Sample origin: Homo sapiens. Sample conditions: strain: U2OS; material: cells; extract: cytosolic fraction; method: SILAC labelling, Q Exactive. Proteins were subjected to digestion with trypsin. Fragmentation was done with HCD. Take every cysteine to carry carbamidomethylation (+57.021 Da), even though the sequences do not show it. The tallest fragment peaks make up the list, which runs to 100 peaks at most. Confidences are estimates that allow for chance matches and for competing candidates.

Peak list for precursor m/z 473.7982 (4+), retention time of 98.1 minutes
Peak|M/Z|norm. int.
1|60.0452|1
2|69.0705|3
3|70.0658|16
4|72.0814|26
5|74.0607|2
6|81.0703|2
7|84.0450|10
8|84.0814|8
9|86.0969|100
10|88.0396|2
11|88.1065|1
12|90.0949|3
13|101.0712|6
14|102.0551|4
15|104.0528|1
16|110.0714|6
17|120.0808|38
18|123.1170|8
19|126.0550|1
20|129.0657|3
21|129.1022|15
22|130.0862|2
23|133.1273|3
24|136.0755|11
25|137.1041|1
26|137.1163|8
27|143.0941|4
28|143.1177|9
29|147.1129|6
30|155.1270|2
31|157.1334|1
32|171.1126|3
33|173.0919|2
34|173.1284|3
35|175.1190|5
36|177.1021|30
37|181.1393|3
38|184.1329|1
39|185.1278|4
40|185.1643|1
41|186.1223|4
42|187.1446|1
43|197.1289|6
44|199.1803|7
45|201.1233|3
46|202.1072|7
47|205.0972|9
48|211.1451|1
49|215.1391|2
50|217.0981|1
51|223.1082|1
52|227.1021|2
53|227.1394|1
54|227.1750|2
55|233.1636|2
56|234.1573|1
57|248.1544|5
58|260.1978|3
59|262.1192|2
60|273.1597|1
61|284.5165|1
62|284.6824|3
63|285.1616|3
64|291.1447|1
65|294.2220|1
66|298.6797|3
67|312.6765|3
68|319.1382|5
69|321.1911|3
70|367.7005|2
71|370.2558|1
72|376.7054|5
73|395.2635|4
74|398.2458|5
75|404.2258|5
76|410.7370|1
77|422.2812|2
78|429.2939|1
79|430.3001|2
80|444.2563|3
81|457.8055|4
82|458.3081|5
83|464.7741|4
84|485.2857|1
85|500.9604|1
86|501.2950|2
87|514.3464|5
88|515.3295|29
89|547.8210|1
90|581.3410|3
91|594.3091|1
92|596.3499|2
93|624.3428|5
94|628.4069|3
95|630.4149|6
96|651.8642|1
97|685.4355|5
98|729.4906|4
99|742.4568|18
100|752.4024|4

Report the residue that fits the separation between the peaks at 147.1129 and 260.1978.
The step is 113.0849; leucine or isoleucine (L/I) has residue mass 113.0841 and matches it.

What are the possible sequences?
#1 AGRIPEQILGKVSIAVIK (confidence 0.99)

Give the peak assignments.
86.0969 Imm-L/I
72.0814 Imm-V
70.0658 Imm-P
129.1022 y1-H2O
84.0450 Imm-E-H2O
84.0814 Imm-K-NH3
101.0712 a2
147.1129 y1
630.4149 y6
624.3428 b6
398.2458 b4
514.3464 y10²⁺
376.7054 b7²⁺
248.1544 b5²⁺
102.0551 Imm-E
752.4024 b7
729.4906 y7
457.8055 y9²⁺
312.6765 b6²⁺
260.1978 y2
285.1616 b3
129.0657 b2
430.3001 y4
74.0607 y1²⁺
130.0862 y1-NH3
596.3499 a6
367.7005 b7-H2O²⁺
370.2558 a4
429.2939 y8²⁺
60.0452 Imm-S

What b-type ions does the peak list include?
b2, b3, b4, b5, b6 and b7.

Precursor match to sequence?
The error is +1.0 ppm relative to the theoretical m/z of 473.7977.

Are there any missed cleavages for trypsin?
2, namely after R3 and K11.